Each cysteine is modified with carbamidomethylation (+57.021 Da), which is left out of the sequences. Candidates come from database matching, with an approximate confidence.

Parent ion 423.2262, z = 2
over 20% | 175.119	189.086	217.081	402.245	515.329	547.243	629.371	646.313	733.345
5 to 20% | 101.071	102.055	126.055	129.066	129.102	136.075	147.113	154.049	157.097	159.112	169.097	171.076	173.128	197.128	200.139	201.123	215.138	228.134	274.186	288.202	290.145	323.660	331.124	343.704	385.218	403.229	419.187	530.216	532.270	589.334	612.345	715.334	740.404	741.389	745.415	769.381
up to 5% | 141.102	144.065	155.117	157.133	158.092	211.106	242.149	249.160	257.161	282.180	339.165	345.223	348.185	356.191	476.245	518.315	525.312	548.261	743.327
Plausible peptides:
#1 SENLQVR: 0.99
PTMs: none; Chemical formula: C34H60N12O13; Theoretical neutral mass: 844.4403 Da; Matched intensity: 49%; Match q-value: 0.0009; Precursor neutral mass: 844.438 Da; Residues whose order the peaks leave open: S1-E2
Annotation: {"101.071": "imm. Q", "102.055": "imm. E", "158.092": "y(1)-NH3+", "175.119": "y(1)+", "189.086": "a(2)+", "200.139": "int. NL-CO", "217.081": "b(2)+", "228.134": "int. NL", "242.149": "int. LQ", "257.161": "y(2)-NH3+", "274.186": "y(2)+", "331.124": "b(3)+", "356.191": "int. NLQ", "385.218": "y(3)-NH3+", "402.245": "y(3)+", "515.329": "y(4)+", "612.345": "y(5)-NH3+", "629.371": "y(5)+", "740.404": "y(6)-H2O+", "741.389": "y(6)-NH3+"}
Likely interfering peptide: LSVQEDR (2+), giving b(2)+ 201.123, y(2)+ 290.145, y(3)+ 419.187, y(4)+ 547.243, y(5)+ 646.313, y(6)+ 733.345

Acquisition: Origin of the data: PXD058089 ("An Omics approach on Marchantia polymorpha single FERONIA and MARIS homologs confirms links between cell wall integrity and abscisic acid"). Sample from Marchantia polymorpha. Sample details: run type: fraction series; material: thallus with rhizoids; pooled conditions: Tak-1, Tak-2, Mpfer-1, Mpmri-1; extract: strong cation exchange fractionation; fraction: SCX fraction 5. Proteins were proteolysed with trypsin. Run on Q Exactive Plus, fragmented with HCD.